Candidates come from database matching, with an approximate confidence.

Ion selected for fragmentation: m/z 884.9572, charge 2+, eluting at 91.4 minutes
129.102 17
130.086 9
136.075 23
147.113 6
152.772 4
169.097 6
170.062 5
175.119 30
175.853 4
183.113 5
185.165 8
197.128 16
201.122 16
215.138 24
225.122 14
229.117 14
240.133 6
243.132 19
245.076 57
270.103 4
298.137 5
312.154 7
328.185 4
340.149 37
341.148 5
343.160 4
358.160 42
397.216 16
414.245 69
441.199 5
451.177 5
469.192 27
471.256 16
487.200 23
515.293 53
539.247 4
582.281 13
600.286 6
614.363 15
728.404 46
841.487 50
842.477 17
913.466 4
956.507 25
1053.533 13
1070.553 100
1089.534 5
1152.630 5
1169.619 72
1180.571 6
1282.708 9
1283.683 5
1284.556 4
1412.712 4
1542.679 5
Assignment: ELDELVNDINVTPAAR, near certain, 99%
Formula: C75H125N21O28 | Theoretical neutral mass: 1767.9003 Da | Error: -0.3 ppm | Bonds covered: 12 of 15 | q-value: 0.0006 | Residues whose order the peaks leave open: E1-L2, P13-A15
Fragment annotation: 175.119 is y1, 414.245 is y4, 515.293 is y5, 614.363 is y6, 728.404 is y7, 841.487 is y8, 956.507 is y9, 1070.553 is y10, 1169.619 is y11, 1282.708 is y12, 243.132 is b2, 358.160 is b3, 487.200 is b4, 600.286 is b5, 397.216 is y4-17, 1053.533 is y10-17, 225.122 is b2-18, 340.149 is b3-18, 469.192 is b4-18, 582.281 is b5-18, 215.138 is a2, 169.097 is int. PA, 183.113 is int. VT-18, 201.122 is int. VT, 229.117 is int. LD, 240.133 is int. PAA, 245.076 is int. DE, 343.160 is int. NDI, 341.148 is b3-18 iso1, 842.477 is y8 iso1

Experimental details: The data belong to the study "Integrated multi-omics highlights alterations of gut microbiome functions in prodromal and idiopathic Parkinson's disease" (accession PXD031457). Multi-omics study (metagenomics, metatranscriptomics, metabolomics and metaproteomics) of fecal microbiomes from people with Parkinson's disease, people with idiopathic REM sleep behaviour disorder (a prodrome of Parkinson's disease) and healthy controls. These runs are label-free metaproteomics of stool samples, aimed at functional differences of the gut microbiome between the groups. The sample: organism: human gut metagenome; material: feces. Proteolytic enzyme: trypsin. Mass spectrometer: Q Exactive HF.